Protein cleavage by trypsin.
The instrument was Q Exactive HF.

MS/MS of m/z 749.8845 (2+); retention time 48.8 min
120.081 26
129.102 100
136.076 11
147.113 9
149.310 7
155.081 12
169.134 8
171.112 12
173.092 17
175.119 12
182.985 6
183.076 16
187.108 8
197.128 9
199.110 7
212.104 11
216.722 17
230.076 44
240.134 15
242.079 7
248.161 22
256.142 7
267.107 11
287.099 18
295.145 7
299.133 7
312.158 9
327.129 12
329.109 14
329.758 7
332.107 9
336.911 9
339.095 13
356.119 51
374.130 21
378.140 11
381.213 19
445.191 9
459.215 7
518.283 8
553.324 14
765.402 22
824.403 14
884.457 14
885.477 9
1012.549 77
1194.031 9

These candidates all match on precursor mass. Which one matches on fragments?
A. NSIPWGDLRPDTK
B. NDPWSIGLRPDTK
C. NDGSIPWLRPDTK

Candidate C, NDGSIPWLRPDTK.

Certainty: firm
Explained peaks: {"147.113": "y1", "248.161": "y2", "1012.549": "y8", "230.076": "b2", "287.099": "b3", "374.130": "b4", "129.102": "y1-18", "356.119": "b4-18", "553.324": "int PWLR", "765.402": "int PWLRPD"}